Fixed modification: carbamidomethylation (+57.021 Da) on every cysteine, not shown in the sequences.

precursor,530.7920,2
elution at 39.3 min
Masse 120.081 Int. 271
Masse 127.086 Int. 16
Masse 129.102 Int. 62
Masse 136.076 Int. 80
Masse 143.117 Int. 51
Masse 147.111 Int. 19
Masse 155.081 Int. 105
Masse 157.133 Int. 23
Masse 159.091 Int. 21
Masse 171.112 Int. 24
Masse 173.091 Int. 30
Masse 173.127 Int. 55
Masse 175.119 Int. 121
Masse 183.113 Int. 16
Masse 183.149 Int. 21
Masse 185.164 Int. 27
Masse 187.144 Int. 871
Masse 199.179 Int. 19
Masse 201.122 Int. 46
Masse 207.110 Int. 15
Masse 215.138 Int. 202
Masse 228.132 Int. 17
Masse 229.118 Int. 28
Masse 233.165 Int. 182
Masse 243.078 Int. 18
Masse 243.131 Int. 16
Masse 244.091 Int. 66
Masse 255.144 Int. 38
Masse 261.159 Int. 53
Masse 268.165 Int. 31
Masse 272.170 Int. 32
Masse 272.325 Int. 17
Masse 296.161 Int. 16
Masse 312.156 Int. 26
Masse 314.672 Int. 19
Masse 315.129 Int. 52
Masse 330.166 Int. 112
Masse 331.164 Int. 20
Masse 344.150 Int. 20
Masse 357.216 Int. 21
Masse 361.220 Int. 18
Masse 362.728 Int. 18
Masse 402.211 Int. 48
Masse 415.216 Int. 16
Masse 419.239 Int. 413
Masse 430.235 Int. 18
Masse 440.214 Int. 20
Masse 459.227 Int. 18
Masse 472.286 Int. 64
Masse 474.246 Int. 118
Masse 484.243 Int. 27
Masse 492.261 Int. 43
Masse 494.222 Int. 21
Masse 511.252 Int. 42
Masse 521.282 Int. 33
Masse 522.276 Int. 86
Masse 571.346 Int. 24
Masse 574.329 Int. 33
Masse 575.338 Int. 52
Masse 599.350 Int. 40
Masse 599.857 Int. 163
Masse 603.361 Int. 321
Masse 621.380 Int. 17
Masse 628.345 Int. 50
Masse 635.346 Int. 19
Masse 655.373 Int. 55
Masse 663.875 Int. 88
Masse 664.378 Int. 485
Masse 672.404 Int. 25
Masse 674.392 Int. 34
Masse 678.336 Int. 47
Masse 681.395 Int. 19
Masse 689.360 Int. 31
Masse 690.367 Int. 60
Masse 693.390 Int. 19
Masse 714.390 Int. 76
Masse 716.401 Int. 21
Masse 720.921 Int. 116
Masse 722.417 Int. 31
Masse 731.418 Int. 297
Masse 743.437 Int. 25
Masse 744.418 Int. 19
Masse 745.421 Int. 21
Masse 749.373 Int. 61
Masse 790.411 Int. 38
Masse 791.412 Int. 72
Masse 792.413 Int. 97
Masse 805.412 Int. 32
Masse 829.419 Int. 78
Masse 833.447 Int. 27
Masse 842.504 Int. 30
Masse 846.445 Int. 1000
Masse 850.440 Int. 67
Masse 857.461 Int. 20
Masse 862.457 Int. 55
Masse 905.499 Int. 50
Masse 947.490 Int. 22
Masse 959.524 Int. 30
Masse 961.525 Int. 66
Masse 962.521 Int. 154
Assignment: TLDQALPFR
Assignment confidence: almost certain
Theoretical neutral mass: 1059.5713 Da | Explained intensity: 53% | Cleavages seen: 6 of 8 | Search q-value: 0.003 | Observed mass: 1059.569 Da
Peaks accounted for: 175.12 = y1, 419.24 = y3, 603.36 = y5, 731.42 = y6, 846.45 = y7, 959.52 = y8, 215.14 = b2, 330.17 = b3, 402.21 = y3-NH3, 714.39 = y6-NH3, 829.42 = y7-NH3, 415.22 = y7-NH3++, 312.16 = b3-H2O, 440.21 = b4-H2O, 511.25 = b5-H2O, 187.14 = a2, 522.28 = p-NH3++, 201.12 = internal LD-CO, 229.12 = internal LD, 244.09 = internal DQ, 315.13 = internal DQA, 120.08 = F immonium

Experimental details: The digest was prepared with trypsin. The mass spectrometer used was LTQ Orbitrap Elite, with HCD as the fragmentation method.